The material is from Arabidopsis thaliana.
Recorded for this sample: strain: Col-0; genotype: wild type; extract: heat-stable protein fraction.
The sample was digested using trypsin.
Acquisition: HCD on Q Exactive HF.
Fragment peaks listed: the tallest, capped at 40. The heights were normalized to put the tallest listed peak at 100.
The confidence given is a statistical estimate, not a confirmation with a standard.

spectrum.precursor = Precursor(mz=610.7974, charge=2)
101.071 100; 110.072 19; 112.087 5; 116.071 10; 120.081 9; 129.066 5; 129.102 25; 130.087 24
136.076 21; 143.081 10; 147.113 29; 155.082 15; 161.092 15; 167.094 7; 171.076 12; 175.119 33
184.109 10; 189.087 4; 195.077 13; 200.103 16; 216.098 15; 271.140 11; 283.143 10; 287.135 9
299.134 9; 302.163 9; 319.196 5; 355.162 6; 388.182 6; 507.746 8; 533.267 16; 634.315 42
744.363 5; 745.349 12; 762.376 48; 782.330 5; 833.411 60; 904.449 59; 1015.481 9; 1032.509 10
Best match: TSQAAQTTQER - 99%
Cleavages seen: 7 of 10; Measured neutral mass: 1219.580 Da; Residues whose order the peaks leave open: T1-S2, T8-E10
Marked peaks:
immonium Q 101.071
immonium R-NH3 112.087
internal-AA 143.081
a2 161.092
b2-H2O 171.076
y1 175.119
b2 189.087
internal-QA 200.103
internal-SQ 216.098
internal-QAA 271.140
y2-NH3 287.135
b3-H2O 299.134
b4 388.182
y9-H2O²⁺ 507.746
y4 533.267
y5 634.315
y6-H2O 744.363
y6-NH3 745.349
y6 762.376
y7 833.411
y8 904.449
y9-NH3 1015.481
y9 1032.509